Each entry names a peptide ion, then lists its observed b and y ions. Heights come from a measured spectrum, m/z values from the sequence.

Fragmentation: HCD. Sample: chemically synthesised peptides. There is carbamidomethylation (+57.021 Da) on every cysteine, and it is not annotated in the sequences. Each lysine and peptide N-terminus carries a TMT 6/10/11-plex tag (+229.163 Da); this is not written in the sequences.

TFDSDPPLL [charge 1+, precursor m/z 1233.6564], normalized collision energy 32
245.186 2 y2
331.218 14 b1
342.239 7 y3
439.292 33 y4
478.286 6 b2
593.313 30 b3
680.345 8 b4
795.372 100 b5
892.425 3 b6

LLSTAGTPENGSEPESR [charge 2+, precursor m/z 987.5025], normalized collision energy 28
175.119 12 y1
262.151 58 y2
343.254 66 b1
456.338 83 b2
488.246 100 y4
543.370 38 b3
617.289 9 y5
644.418 38 b4
715.455 45 b5
761.342 8 y7
772.477 17 b6
873.524 86 b7
875.385 26 y8
1099.620 24 b9
1101.481 84 y10
1202.528 17 y11
1213.663 9 b10
1259.550 46 y12
1330.587 20 y13
1431.635 17 y14
1486.759 40 b13
1518.667 34 y15
1631.751 22 y16
1712.854 8 b15

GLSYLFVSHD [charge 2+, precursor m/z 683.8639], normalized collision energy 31
271.104 80 y2
287.192 3 b1
358.136 77 y3
400.276 4 b2
457.204 13 y4
487.308 6 b3
604.273 8 y5
617.345 8 b9²⁺
650.371 29 b4
763.455 76 b5
910.524 100 b6
1009.592 57 b7
1096.624 58 b8